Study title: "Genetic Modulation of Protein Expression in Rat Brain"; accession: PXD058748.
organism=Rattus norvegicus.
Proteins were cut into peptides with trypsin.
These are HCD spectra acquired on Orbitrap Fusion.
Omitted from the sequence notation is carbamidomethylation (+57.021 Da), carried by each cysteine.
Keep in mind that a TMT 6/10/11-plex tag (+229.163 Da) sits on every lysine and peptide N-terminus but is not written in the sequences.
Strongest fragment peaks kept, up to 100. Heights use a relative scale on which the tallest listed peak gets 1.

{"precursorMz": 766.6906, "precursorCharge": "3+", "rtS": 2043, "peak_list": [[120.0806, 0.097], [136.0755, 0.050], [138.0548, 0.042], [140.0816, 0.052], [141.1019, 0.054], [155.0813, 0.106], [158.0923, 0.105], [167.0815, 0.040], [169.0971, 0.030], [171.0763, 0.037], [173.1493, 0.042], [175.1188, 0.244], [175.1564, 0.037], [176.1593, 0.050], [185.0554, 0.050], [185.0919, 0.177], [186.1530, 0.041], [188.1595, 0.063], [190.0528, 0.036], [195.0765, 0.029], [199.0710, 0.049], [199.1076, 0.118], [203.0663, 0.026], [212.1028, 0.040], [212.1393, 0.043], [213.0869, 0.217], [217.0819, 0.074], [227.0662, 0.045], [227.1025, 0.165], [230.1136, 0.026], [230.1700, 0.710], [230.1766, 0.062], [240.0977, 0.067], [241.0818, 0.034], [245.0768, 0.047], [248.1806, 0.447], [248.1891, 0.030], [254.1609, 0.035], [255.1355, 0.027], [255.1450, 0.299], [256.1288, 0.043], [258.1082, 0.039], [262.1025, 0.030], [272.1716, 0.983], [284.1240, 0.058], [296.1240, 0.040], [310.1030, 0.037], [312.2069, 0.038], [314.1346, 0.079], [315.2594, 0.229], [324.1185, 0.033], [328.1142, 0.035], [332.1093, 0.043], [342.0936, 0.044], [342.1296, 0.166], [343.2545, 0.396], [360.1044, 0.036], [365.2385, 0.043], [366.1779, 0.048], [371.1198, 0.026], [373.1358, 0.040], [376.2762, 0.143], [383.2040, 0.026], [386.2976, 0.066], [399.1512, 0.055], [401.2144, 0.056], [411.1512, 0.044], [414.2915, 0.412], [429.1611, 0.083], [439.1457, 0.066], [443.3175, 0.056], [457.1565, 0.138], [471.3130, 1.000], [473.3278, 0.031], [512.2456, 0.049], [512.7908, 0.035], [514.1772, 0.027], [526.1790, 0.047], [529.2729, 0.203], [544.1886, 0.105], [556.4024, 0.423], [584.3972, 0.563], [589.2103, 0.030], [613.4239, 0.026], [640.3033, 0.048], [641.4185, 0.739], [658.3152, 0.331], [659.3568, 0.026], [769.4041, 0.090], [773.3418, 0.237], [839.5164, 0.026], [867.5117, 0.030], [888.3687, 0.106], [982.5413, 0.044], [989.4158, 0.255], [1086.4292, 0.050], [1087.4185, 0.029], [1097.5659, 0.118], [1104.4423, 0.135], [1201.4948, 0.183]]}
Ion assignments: 155.0813 internal GP | 158.0923 y1-NH3 | 175.1188 y1 | 185.0919 internal DP-CO | 199.0710 internal DT-H2O | 199.1076 internal PE-CO | 213.0869 internal DP | 217.0819 internal DT | 227.0662 internal ED-H2O | 227.1025 internal PE | 230.1136 internal EQ-CO | 230.1700 tag ion | 240.0977 internal EQ-H2O | 245.0768 internal ED | 254.1609 y2-H2O | 255.1450 y2-NH3 | 258.1082 internal EQ | 272.1716 y2 | 284.1240 internal GPE | 296.1240 internal PDT-H2O | 314.1346 internal PDT | 315.2594 a1 | 324.1185 internal PED-H2O | 328.1142 internal DDP | 332.1093 internal DTD | 342.0936 internal EDD-H2O | 342.1296 internal PED | 343.2545 b1 | 360.1044 internal EDD | 373.1358 internal DEQ | 383.2040 y3-H2O | 386.2976 a2 | 399.1512 internal GPED | 401.2144 y3 | 414.2915 b2 | 429.1611 internal DPDT | 443.3175 a3 | 457.1565 internal PEDD | 471.3130 b3 | 512.2456 y4-NH3 | 529.2729 y4 | 544.1886 internal PDTDD | 556.4024 a4 | 584.3972 b4 | 613.4239 a5 | 640.3033 y5-H2O | 641.4185 b5 | 658.3152 y5 | 773.3418 y6 | 839.5164 a7 | 867.5117 b7 | 888.3687 y7 | 982.5413 b8 | 989.4158 y8 | 1086.4292 y9-H2O | 1087.4185 y9-NH3 | 1097.5659 b9 | 1104.4423 y9 | 1201.4948 y10
Peptide: LAGLGPEDDPDTDDEQEPR (99%)
Mods: only the fixed ones
Calculated monoisotopic mass: 2297.0498 Da
Precursor error: +0.1 ppm
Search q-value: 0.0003
Protein match: Dehydrogenase/reductase 13 (Dhrs13, A0ABK0LED0)
Location: 310-328
Species: Rattus norvegicus
Measured neutral mass: 2297.050 Da
Order taken from the database: P6-E7